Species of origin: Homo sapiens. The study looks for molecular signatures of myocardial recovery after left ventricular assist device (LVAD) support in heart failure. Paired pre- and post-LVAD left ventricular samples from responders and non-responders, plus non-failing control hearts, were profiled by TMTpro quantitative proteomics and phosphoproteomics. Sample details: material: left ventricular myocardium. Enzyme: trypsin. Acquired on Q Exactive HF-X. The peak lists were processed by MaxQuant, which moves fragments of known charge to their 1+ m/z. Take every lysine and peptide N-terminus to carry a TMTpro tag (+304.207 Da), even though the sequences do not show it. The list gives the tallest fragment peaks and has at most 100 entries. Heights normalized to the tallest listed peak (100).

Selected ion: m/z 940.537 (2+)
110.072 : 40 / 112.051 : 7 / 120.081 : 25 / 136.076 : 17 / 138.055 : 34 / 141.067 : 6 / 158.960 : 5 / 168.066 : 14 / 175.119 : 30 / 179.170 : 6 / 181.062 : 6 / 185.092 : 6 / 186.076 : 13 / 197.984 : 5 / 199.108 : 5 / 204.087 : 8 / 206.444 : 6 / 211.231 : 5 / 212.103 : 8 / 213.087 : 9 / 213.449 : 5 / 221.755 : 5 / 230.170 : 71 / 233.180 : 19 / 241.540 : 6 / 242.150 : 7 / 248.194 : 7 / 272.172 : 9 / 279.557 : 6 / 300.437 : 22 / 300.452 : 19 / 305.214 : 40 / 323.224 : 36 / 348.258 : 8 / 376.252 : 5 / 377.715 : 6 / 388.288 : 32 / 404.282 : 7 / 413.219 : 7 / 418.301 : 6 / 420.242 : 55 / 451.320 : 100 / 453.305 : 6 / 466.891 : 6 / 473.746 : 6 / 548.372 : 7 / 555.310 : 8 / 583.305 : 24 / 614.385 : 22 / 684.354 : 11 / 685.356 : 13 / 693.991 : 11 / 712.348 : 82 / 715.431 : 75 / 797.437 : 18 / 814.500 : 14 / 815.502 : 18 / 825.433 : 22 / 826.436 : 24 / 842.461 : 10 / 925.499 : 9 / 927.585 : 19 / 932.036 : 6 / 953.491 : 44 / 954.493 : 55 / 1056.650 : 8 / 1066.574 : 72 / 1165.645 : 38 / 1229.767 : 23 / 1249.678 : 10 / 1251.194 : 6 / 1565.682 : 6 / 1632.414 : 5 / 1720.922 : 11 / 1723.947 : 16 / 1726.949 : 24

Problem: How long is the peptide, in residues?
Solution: The peptide has 10 residues.

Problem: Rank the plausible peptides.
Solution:
* DYELQLVTYK: 99%

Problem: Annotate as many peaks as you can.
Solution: 136.08 immonium Y, 242.15 int. LQ, 305.21 tag ion, 420.24 b1, 451.32 y1, 555.31 a2, 583.31 b2, 614.39 y2, 684.35 a3, 712.35 b3, 715.43 y3, 797.44 a4, 814.50 y4, 825.43 b4, 925.50 a5, 927.59 y5, 953.49 b5, 1066.57 b6, 1165.65 b7

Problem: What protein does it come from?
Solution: Plectin (PLEC, Q15149), residues 1418 to 1427.